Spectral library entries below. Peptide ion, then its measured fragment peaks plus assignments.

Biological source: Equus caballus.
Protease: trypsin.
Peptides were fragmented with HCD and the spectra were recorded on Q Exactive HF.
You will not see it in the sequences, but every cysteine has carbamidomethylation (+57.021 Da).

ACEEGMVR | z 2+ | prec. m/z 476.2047
102.055	75	imm(E)
115.086	154	?
129.103	52	?
133.043	93	imm(C(cam))
136.075	72	?
141.067	51	?
147.113	38	?
158.093	41	y1-NH3
159.112	99	?
175.119	267	y1
187.109	50	?
199.072	40	?
204.080	209	a2
215.049	229	?
217.110	44	?
228.161	136	?
232.075	358	b2
235.120	52	?
255.145	79	?
262.087	75	CE-CO internal
270.110	73	?
274.189	59	y2
290.081	92	CE internal
361.122	49	?
402.668	41	?
408.664	76	?
417.670	136	?
423.673	48	?
430.682	48	?
431.680	80	y7-H2O++
432.676	62	?
440.687	117	y7++
462.249	400	y4
573.277	67	y5-H2O
591.292	530	y5
702.326	121	y6-H2O
703.313	66	y6-NH3
720.334	999	y6
767.402	46	?
880.384	52	?
Reliability: firm

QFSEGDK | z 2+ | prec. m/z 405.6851
86.096	44	?
101.071	149	a1
102.055	323	imm(E)
120.081	406	imm(F)
129.102	338	y1-H2O
130.086	200	y1-NH3
136.075	37	?
147.113	365	y1
157.097	84	?
186.090	52	?
199.070	53	?
205.100	57	?
221.129	86	?
226.119	58	?
228.163	141	?
230.128	169	?
231.113	947	?
248.140	112	a2
249.123	61	?
249.159	43	?
258.122	136	b2-H2O
259.108	212	b2-NH3
262.140	155	y2
277.118	38	?
319.161	309	y3
387.181	125	?
387.674	54	?
388.169	61	?
396.680	999	prec-H2O++
499.212	40	?
517.225	424	y5-H2O
531.218	54	b5-H2O
535.234	463	y5
563.261	75	?
577.258	109	?
646.246	285	b6-H2O
664.258	49	b6
682.304	145	y6
712.368	78	?
793.336	38	?
Reliability: firm